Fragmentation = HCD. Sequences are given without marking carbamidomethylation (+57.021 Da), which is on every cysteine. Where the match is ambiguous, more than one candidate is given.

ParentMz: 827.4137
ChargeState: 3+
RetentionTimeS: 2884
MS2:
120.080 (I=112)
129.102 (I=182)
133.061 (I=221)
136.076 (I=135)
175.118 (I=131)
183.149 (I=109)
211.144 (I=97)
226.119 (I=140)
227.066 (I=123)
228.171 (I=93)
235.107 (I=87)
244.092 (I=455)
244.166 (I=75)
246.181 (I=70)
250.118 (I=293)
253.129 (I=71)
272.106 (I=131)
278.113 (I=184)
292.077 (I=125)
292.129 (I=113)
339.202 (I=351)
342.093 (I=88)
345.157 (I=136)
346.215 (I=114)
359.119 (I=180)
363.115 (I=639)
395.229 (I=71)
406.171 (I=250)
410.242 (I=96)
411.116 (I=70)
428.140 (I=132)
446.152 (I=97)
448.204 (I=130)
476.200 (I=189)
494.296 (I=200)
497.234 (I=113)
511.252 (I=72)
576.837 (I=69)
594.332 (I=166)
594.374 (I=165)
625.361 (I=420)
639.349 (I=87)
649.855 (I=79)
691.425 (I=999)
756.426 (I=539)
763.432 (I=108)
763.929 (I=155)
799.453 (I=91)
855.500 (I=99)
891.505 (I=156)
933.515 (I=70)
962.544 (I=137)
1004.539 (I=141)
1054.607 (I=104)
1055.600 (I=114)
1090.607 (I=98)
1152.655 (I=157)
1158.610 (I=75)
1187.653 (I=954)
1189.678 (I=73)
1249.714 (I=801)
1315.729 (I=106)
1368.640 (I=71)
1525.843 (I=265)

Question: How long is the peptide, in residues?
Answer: It contains 23 residues.

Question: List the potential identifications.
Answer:
1. DQDSFSGFAPLQPQAAEPPPRPK 99%

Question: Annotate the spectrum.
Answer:
120.080 imm. F
129.102 y1-H2O
227.066 b2-NH3
244.092 b2
244.166 y2
292.129 int FSG
339.202 int PLQ
342.093 b3-NH3
346.215 y6^2
359.119 b3
410.242 int APLQ
428.140 b4-H2O
446.152 b4
497.234 int PQAAE
594.332 y11^2
594.374 y5
649.855 y12-NH3^2
691.425 y6
763.432 y14^2
763.929 y14^2 M+1
891.505 y8
962.544 y9
1090.607 y10
1187.653 y11
1525.843 y14

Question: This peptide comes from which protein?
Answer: Neutrophil cytosol factor 2 (NCF2, P19878), residues 210 to 232.

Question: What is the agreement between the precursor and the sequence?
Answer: The calculated m/z is 827.4117, so the error is +2.5 ppm.

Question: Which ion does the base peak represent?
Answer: The identity of the m/z 691.425 peak is y6: the last 6 residues (PPPRPK), charge 1+.

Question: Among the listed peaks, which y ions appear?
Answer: y2, y5, y6, y8, y9, y10, y11 and y14.